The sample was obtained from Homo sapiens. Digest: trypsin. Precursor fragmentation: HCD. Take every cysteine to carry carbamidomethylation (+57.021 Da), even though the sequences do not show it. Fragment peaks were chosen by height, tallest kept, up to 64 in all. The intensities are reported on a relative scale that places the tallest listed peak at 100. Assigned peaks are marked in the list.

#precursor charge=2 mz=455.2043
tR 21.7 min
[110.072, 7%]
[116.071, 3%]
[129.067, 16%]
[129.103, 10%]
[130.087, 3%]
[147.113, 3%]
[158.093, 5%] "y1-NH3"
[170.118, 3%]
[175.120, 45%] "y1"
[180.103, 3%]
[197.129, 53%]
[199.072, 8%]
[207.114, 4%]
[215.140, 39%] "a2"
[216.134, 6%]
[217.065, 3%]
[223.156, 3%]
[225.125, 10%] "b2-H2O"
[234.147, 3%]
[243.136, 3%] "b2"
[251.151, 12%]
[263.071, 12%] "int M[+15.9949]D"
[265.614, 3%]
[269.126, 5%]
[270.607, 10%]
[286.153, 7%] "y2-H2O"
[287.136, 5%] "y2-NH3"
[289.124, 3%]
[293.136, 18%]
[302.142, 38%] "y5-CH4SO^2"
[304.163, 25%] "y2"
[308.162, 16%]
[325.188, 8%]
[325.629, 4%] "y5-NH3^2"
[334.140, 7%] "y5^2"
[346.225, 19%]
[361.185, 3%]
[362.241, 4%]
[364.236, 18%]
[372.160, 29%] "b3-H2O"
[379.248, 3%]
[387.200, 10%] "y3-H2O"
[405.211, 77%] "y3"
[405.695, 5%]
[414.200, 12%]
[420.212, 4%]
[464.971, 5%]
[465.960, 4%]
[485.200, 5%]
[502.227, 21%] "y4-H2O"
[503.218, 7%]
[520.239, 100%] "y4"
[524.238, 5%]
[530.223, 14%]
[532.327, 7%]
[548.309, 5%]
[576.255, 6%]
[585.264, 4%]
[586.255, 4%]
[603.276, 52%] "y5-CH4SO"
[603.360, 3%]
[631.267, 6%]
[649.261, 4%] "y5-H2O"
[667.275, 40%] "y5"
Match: EIM[+15.9949]DTER (very strong, 99%)
Modifications: oxidation on M3
Chemical formula: C35H60N10O16S
Monoisotopic mass: 908.3909 Da
Precursor mass error: +3.4 ppm
Share of listed intensity explained: 61%
Protein match: Spermatogenesis-associated protein 13 (SPATA13, Q96N96)
Position in protein: 247-253
Protein's organism: Homo sapiens
Order taken from the database: E1-I2